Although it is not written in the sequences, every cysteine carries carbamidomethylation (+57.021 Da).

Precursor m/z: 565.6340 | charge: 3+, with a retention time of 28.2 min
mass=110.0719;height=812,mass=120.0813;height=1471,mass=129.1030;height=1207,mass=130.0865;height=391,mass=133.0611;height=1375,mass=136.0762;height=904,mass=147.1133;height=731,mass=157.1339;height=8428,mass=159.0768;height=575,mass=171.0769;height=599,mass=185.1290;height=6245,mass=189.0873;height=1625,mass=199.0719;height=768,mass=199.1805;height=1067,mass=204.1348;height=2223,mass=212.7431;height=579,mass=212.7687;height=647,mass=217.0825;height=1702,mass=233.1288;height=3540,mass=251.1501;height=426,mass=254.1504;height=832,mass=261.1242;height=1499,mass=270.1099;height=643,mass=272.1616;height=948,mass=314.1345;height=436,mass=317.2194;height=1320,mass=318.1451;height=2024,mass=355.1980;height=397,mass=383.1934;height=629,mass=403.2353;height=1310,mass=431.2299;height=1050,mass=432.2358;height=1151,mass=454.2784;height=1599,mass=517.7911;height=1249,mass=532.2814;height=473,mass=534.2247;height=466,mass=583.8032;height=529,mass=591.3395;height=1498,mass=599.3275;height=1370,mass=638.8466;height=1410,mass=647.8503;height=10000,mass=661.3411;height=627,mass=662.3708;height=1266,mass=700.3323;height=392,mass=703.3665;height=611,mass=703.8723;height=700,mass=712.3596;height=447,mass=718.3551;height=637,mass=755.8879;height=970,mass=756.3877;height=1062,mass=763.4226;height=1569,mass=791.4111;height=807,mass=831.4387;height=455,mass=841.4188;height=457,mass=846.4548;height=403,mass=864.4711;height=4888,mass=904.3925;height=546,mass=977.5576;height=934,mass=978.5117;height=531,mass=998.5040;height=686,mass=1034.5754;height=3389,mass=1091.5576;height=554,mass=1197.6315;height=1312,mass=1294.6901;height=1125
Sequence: LASEPYGITTAHHLGK, probability 99%
Formula: C76H119N21O23
Precursor error: +0.8 ppm
Share of listed intensity explained: 83%
Species: Danio rerio
Order not shown by the fragments: none
Marked peaks:
110.07: immonium H
129.10: y1-H2O
130.09: y1-NH3
136.08: immonium Y
147.11: y1
157.13: a2
159.08: int(AS)
185.13: b2
189.09: int(SE-CO)
199.07: int(SE-H2O)
204.13: y2
217.08: int(SE)
233.13: int(PY-CO)
251.15: int(HL)
254.15: b3-H2O
261.12: int(PY)
272.16: b3
314.13: int(SEP)
317.22: y3
318.15: int(PYG)
383.19: b4-H2O
431.23: int(PYGI)
454.28: y4
517.79: y10^2
532.28: int(PYGIT)
591.34: y5
599.33: y11^2
638.85: y12-H2O^2
647.85: y12^2
662.37: y6
700.33: b7-H2O
703.37: y13-H2O^2
703.87: y13-H2O^2 iso1
755.89: y14^2
756.39: y14^2 iso1
763.42: y7
791.41: y15^2
846.45: y8-H2O
864.47: y8
977.56: y9
1034.58: y10
1197.63: y11
1294.69: y12

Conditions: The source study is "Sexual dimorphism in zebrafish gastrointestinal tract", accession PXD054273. The sample derives from Danio rerio. Digestion enzyme: trypsin. Precursors were fragmented using HCD; instrument: Q Exactive HF.